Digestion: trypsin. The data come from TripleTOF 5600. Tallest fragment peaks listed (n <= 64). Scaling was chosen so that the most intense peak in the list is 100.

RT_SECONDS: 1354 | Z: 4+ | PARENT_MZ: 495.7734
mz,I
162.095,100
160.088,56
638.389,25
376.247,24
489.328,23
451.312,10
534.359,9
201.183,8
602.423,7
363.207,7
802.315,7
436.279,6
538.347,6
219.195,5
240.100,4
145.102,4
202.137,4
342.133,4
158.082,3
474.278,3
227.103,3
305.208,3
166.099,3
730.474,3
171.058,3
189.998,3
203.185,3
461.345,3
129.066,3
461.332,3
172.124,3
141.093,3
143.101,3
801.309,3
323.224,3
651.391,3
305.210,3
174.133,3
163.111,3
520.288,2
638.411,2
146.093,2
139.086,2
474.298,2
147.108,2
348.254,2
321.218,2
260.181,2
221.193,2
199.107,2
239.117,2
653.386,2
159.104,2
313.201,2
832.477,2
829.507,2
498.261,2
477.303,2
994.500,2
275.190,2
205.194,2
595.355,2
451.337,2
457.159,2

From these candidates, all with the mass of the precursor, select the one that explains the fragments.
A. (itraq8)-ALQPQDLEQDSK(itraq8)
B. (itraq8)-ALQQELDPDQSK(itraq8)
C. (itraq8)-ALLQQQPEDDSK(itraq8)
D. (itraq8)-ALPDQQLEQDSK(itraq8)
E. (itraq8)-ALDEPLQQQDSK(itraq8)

C; (itraq8)-ALLQQQPEDDSK(itraq8). A count of matched b and y ions gives 5 for A, 4 for B, 8 for C, 5 for D and 5 for E.

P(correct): 99%
Explained peaks: cleaved tag 305.210, a1 348.254, b1 376.247, y1 451.312, a2 461.345, b2 489.328, y2 538.347, b3 602.423, y3 653.386, b4 730.474, y6 994.500